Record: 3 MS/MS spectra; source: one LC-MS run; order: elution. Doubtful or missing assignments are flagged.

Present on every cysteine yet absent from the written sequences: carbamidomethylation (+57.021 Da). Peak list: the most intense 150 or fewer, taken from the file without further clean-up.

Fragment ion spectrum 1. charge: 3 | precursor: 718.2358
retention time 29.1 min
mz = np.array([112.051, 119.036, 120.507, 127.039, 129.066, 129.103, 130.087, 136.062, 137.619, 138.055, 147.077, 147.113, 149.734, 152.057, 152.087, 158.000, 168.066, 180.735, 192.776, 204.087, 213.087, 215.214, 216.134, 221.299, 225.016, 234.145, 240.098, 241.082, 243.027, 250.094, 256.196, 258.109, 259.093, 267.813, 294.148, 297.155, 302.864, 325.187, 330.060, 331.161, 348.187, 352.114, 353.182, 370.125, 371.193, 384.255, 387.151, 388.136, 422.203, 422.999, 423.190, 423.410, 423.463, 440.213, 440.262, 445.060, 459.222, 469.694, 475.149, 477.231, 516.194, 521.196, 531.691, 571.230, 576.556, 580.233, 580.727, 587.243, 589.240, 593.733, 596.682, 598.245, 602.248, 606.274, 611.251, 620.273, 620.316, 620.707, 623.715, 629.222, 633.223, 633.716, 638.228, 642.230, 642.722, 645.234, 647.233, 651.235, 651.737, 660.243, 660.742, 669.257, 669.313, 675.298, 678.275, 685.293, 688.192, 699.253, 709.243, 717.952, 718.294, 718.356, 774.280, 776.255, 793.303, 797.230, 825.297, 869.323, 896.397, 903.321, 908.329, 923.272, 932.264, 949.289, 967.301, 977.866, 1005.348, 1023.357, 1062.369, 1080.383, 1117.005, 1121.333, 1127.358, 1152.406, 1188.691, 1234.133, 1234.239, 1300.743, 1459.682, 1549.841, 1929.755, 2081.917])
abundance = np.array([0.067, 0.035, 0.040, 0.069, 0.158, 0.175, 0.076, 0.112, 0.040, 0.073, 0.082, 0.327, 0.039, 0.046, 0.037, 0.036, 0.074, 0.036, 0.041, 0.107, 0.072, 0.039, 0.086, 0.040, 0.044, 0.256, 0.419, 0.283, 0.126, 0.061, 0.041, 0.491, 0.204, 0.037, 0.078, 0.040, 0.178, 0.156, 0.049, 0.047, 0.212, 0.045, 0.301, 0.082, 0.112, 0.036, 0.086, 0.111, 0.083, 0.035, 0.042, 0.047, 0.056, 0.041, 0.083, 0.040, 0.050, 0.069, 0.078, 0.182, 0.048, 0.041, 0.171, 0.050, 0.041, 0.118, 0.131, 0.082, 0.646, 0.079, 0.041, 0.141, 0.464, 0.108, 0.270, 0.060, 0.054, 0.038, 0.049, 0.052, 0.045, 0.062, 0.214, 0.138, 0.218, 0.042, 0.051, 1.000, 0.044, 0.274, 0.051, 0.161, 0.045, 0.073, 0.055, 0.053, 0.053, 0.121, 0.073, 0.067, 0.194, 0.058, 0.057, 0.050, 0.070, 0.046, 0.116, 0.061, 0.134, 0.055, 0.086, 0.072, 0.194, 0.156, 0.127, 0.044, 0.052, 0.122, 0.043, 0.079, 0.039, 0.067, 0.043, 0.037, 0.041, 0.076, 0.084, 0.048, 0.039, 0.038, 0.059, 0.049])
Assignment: GAEEEEEEEDDDS[+79.9663]GEEM[+15.9949]K
P(correct): 99%
Next best: none in contention
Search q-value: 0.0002
What each peak is: 129.066 is b2, 129.103 is y1-H2O, 130.087 is y1-NH3, 147.113 is y1, 240.098 is b3-H2O, 258.109 is b3, 294.148 is y2, 387.151 is b4, 423.190 is y3, 516.194 is b5, 645.234 is b6, 678.275 is y6-H3PO4, 774.280 is b7, 776.255 is y6, 793.303 is y7-H3PO4, 903.321 is b8, 908.329 is y8-H3PO4, 1023.357 is y9-H3PO4, 1121.333 is y9, 1152.406 is y10-H3PO4

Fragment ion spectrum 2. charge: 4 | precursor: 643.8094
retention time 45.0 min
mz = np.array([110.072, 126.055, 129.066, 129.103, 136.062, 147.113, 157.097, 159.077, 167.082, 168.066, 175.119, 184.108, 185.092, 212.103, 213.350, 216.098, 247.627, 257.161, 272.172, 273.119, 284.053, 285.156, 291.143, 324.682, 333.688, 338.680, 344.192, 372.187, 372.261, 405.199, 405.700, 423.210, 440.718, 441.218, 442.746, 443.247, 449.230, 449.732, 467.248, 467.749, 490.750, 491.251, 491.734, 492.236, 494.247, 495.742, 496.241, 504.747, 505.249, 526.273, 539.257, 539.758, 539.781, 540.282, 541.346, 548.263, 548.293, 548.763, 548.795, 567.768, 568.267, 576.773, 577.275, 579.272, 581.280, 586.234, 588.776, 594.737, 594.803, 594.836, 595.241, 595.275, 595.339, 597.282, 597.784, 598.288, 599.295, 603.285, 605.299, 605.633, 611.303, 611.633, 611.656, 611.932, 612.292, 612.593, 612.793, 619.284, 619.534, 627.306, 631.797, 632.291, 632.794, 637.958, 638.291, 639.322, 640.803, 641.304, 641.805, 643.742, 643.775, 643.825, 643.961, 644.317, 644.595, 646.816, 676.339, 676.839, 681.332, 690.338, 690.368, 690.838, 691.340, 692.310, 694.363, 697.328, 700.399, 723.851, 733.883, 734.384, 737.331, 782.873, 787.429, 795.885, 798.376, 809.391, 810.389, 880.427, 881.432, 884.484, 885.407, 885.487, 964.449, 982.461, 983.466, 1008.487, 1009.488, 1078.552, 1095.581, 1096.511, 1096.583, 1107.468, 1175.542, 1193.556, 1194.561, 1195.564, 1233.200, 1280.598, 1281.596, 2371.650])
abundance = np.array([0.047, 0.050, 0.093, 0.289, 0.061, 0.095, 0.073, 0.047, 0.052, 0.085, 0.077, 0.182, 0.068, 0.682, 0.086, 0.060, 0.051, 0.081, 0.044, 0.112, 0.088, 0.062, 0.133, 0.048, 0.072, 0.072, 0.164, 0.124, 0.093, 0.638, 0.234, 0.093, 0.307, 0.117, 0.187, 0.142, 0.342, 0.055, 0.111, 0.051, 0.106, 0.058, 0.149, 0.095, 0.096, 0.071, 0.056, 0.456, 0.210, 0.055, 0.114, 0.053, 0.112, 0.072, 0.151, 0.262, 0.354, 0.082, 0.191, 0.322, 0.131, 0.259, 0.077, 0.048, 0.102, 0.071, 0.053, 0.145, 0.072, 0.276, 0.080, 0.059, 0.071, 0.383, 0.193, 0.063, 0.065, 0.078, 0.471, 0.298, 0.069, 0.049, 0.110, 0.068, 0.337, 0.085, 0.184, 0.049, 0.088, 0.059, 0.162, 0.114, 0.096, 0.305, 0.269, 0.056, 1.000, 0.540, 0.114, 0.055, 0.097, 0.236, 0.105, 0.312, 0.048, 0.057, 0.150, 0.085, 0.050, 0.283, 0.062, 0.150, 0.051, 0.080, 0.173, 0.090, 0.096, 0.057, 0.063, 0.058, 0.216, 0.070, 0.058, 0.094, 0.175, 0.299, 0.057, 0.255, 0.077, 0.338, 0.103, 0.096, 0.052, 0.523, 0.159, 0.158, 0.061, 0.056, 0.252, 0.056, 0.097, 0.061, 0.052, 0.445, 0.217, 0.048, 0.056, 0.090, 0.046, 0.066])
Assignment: REHASIDAQSGAGVPNPSTSAS[+79.9663]PKK
P(correct): 95%
Next best: none in contention
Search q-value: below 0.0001
What each peak is: 110.072 is Imm-H, 129.066 is internal-GA, 129.103 is y1-H2O, 147.113 is y1, 157.097 is internal-GV, 159.077 is internal-AS, 167.082 is internal-PS-H2O, 184.108 is internal-PN-CO, 185.092 is internal-PS, 212.103 is internal-PN, 216.098 is internal-QS, 247.627 is b4++, 273.119 is internal-QSG, 285.156 is internal-GAGV, 291.143 is b5++, 338.680 is b6-H2O++, 372.261 is y3, 405.199 is b7++, 405.700 is b7++ iso1, 423.210 is b3, 440.718 is b8++, 441.218 is b8++ iso1, 442.746 is y9-H3PO4++, 443.247 is y9-H3PO4++ iso1, 491.734 is y9++, 492.236 is y9++ iso1, 494.247 is b4, 495.742 is b9-H2O++, 496.241 is b9-H2O++ iso1, 504.747 is b9++, 505.249 is b9++ iso1, 539.257 is y4, 548.263 is b10++, 548.293 is y11-H3PO4++, 548.763 is b10++ iso1, 548.795 is y11-H3PO4++ iso1, 567.768 is b11-H2O++, 568.267 is b11-H2O++ iso1, 576.773 is b11++, 577.275 is b11++ iso1, 581.280 is b5, 597.282 is y11++, 597.784 is y11++ iso1, 598.288 is y11++ iso2, 603.285 is b12-H2O++, 612.292 is b12++, 612.793 is b12++ iso1, 631.797 is b13-H2O++, 632.291 is b13-NH3++, 632.794 is b13-NH3++ iso1, 640.803 is b13++, 641.304 is b13++ iso1, 641.805 is b13++ iso2, 646.816 is y12++, 681.332 is b14-H2O++, 690.338 is b14++, 690.368 is y15-H3PO4++, 690.838 is b14++ iso1, 691.340 is b14++ iso2, 694.363 is b6, 697.328 is y6, 700.399 is y7-H3PO4, 733.883 is y16-H3PO4++, 734.384 is y16-H3PO4++ iso1, 782.873 is y16++, 787.429 is y8-H3PO4, 795.885 is b16++, 798.376 is y7, 809.391 is b7, 810.389 is b7 iso1, 880.427 is b8, 881.432 is b8 iso1, 884.484 is y9-H3PO4, 885.407 is y8, 885.487 is y9-H3PO4 iso1, 964.449 is y9-H2O, 982.461 is y9, 983.466 is y9 iso1, 1008.487 is b9, 1009.488 is b9 iso1, 1095.581 is y11-H3PO4, 1096.511 is y10, 1096.583 is y11-H3PO4 iso1, 1175.542 is y11-H2O, 1193.556 is y11, 1194.561 is y11 iso1, 1195.564 is y11 iso2, 1280.598 is b13, 1281.596 is b13 iso1

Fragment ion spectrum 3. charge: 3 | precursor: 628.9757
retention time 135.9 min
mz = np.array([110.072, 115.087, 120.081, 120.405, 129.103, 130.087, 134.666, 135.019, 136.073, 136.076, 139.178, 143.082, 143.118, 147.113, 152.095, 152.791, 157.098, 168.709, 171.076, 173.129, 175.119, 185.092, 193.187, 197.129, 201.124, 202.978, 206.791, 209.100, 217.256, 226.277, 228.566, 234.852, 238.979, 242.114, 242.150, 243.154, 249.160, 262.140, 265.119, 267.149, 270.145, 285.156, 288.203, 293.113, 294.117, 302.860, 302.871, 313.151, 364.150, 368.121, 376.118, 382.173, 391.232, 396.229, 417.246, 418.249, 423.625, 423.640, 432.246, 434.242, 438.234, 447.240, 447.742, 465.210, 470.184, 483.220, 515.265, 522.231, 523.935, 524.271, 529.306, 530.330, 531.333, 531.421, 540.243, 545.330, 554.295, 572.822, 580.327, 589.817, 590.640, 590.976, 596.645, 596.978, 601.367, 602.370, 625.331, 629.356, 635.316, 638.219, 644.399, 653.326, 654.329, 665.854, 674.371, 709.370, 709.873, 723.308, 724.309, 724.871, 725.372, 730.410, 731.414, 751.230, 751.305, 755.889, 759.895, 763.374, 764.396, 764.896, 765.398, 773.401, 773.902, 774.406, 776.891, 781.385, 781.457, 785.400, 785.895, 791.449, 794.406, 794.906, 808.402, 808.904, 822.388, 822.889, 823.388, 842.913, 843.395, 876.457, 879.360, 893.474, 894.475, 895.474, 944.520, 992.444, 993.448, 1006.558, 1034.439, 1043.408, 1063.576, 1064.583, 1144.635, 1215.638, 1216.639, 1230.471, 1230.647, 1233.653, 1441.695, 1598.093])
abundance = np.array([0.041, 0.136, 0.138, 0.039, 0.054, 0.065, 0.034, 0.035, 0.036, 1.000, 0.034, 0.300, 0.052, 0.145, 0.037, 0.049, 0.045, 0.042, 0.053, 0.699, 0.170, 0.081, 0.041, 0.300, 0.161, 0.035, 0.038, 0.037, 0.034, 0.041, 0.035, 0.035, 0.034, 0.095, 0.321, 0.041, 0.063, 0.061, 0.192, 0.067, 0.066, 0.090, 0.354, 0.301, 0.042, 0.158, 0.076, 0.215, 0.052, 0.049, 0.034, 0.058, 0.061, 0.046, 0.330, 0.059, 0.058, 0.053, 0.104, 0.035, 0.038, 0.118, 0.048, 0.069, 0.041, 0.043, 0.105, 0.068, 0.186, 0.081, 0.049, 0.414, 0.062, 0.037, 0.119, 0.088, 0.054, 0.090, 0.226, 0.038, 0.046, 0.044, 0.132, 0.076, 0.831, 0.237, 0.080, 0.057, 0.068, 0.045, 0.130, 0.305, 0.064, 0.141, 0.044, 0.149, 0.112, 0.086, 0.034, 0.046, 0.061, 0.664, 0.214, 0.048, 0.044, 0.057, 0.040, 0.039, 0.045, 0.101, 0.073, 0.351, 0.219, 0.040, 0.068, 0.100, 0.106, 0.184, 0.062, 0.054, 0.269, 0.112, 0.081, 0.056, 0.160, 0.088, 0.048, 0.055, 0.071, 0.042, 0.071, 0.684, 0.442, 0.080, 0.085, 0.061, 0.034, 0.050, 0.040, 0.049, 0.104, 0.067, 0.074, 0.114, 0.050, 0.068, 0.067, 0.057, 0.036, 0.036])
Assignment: AAVPSGAS[+79.9663]TGIYEALELR
P(correct): 80%
Next best: AAVPSGAST[+79.9663]GIYEALELR (15%)
The site of the modification is ambiguous.
What each peak is (first sequence): 115.087 is a2, 136.076 is Imm-Y, 143.082 is b2, 157.098 is internal-PS-CO, 175.119 is y1, 185.092 is internal-PS, 197.129 is internal-VP, 242.114 is internal-PSG, 242.150 is b3, 243.154 is b3 iso1, 265.119 is internal-YE-CO, 288.203 is y2, 293.113 is internal-YE, 294.117 is internal-YE iso1, 313.151 is internal-PSGA, 364.150 is internal-YEA, 417.246 is y3, 418.249 is y3 iso1, 438.234 is y7-H2O++, 447.240 is y7++, 447.742 is y7++ iso1, 530.330 is y4, 531.333 is y4 iso1, 554.295 is b7, 601.367 is y5, 602.370 is y5 iso1, 724.871 is y14-H3PO4++, 725.372 is y14-H3PO4++ iso1, 730.410 is y6, 731.414 is y6 iso1, 773.401 is y15-H3PO4++, 773.902 is y15-H3PO4++ iso1, 774.406 is y15-H3PO4++ iso2, 781.385 is b10-H3PO4, 822.388 is y15++, 822.889 is y15++ iso1, 823.388 is y15++ iso2, 879.360 is b10, 893.474 is y7, 894.475 is y7 iso1, 895.474 is y7 iso2, 992.444 is b11, 993.448 is b11 iso1, 1006.558 is y8, 1063.576 is y9, 1064.583 is y9 iso1, 1233.653 is y11-H3PO4

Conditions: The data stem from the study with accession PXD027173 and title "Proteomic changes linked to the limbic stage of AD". The sample was sourced from Homo sapiens. Experimental condition: material: brain tissue, entorhinal cortex; clinical group: Alzheimer's disease (Braak stage III-IV); extract: Fe(III)-IMAC phosphopeptide enrichment. Digested with trypsin. The measurements used Q Exactive HF as the mass spectrometer and HCD for fragmentation.